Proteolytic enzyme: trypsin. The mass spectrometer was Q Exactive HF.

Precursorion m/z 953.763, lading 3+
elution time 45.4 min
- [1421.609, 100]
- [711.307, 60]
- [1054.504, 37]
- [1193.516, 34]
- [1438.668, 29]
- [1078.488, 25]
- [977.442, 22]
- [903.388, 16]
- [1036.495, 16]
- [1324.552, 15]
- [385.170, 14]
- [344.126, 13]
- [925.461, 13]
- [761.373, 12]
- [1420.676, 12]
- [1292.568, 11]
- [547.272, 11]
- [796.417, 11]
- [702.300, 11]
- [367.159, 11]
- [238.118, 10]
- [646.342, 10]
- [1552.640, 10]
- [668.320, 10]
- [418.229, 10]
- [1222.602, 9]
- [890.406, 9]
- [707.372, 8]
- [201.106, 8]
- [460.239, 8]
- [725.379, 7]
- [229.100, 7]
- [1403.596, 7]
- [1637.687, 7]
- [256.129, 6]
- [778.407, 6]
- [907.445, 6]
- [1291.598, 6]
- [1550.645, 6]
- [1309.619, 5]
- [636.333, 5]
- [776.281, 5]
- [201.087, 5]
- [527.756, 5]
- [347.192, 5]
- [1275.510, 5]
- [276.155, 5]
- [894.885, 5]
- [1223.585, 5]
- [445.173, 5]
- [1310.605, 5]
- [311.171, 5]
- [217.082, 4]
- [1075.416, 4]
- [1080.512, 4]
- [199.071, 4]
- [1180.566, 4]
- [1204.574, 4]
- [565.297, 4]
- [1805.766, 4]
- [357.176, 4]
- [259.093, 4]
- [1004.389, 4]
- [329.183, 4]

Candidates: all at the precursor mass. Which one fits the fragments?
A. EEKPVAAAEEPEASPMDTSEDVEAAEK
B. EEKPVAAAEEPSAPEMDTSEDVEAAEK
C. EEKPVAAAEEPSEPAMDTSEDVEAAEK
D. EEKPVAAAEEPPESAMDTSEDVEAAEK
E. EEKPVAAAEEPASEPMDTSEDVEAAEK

E fits best. b and y ions that find a matching peak: 23 for A, 22 for B, 20 for C, 20 for D and 27 for E.

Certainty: confident
Peaks accounted for:
199.07,int(SE-H2O)
201.09,int(AE)
201.11,y4-NH3 2+
217.08,int(SE)
229.10,int(PM)
238.12,int(PAS-H2O)
256.13,int(PAS)
259.09,b2
276.16,y2
329.18,y3-H2O
344.13,int(PMD)
347.19,y3
385.17,int(EPAS)
418.23,y4
445.17,int(SEPM)
527.76,b10 2+
547.27,y5
565.30,b5-H2O
636.33,b6-H2O
646.34,y6
702.30,y13-H2O 2+
707.37,b7-H2O
711.31,y13 2+
725.38,b7
761.37,y7
778.41,b8-H2O
796.42,b8
890.41,y8
894.89,y17-NH3 2+
903.39,y17 2+
907.45,b9-H2O
925.46,b9
977.44,y9
1036.50,b10-H2O
1054.50,b10
1078.49,y10
1193.52,y11
1204.57,b12-H2O
1222.60,b12
1292.57,b25 2+
1309.62,b13
1324.55,y12
1403.60,y13-H2O
1421.61,y13
1438.67,b14
1550.65,y14
1637.69,y15
1805.77,y17